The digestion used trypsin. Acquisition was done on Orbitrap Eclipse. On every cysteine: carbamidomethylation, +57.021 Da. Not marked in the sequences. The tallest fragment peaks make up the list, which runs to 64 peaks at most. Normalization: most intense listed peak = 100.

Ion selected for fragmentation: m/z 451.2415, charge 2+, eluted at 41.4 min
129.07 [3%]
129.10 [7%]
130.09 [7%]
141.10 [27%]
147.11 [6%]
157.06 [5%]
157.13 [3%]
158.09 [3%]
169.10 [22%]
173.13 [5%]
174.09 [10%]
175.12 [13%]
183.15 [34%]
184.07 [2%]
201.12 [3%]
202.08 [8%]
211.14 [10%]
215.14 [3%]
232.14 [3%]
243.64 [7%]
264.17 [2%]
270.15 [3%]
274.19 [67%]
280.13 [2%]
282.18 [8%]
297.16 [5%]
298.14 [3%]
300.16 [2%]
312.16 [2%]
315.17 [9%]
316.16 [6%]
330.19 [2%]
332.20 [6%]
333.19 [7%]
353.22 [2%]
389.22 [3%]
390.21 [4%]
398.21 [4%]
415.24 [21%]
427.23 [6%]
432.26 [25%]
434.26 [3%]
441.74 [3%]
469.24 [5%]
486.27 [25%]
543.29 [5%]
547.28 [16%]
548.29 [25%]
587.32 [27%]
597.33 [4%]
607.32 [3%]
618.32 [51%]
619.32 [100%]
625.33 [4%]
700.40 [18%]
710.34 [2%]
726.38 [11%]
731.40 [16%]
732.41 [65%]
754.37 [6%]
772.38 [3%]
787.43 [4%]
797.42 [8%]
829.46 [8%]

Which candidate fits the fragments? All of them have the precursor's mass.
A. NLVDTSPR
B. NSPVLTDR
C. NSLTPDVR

Answer: C
Count of matched b and y ions: 2 for A, 5 for B and 10 for C.

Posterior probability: 99%
Peak annotations: y1-NH3 at 158.09; a2 at 174.09; y1 at 175.12; b2-H2O at 184.07; b2 at 202.08; y4++ at 243.64; y2 at 274.19; b3-H2O at 297.16; b3-NH3 at 298.14; internal PDV at 312.16; b3 at 315.17; y3 at 389.22; y4-NH3 at 469.24; y4 at 486.27; y5 at 587.32; y6 at 700.40; y7 at 787.43